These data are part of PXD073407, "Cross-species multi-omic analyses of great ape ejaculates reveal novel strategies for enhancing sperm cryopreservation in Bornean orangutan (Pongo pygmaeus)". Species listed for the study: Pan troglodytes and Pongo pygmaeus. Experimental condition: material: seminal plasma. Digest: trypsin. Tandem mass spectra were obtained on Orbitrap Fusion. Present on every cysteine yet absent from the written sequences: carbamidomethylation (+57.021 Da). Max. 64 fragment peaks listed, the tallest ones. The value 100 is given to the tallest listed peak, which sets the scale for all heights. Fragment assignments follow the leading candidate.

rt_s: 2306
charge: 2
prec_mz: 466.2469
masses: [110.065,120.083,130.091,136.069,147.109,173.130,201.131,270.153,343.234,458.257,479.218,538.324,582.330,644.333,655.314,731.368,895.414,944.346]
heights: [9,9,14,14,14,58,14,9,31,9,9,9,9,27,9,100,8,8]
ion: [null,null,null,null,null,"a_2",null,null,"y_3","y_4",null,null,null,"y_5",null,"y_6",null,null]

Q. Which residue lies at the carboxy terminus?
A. K (lysine).

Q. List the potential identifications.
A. SISWDPVK
Match probability: 0.99